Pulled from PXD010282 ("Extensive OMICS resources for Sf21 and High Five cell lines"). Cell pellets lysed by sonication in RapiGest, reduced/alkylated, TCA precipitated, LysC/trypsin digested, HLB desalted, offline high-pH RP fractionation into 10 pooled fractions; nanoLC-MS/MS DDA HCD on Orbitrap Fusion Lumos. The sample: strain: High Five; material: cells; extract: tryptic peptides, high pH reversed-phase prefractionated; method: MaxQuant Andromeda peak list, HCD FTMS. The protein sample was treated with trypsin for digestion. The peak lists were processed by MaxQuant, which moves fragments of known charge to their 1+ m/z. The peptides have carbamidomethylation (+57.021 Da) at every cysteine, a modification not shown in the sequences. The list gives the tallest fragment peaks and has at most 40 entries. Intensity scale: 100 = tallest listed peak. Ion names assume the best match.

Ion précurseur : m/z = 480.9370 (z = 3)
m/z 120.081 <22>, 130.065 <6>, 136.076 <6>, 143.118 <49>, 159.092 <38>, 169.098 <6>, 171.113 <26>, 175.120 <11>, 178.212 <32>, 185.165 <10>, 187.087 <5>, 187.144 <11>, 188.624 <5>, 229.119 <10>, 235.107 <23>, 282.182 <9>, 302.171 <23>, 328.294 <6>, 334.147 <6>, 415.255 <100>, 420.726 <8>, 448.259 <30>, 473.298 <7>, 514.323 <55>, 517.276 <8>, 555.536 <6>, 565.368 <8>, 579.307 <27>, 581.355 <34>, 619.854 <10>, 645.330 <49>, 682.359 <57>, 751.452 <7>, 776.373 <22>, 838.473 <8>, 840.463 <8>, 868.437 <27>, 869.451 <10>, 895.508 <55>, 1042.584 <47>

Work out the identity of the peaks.
* 175.120 = y1+ +R
* 581.355 = y5+
* 751.452 = y7+ +GL
* 838.473 = y8+ +S
* 895.508 = y9+ +G
* 448.259 = y9++
* 1042.584 = y10+ +F
* 579.307 = y11++ +D
* 171.113 = b2+ +AV
* 143.118 = a2+
* 120.081 = imm F

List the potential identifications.
AVIDFGSGLGHLVR - 99%

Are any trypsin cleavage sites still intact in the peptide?
None.

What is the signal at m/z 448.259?
Ion: y9++. m/z: 448.259. Corresponds to the last 9 residues (GSGLGHLVR), charge 2+.

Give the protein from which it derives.
Protein RRNAD1 isoform X1 (LOC113501765, A0A7E5WDN8, Trichoplusia ni), residues 149 to 162.

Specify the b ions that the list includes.
b2.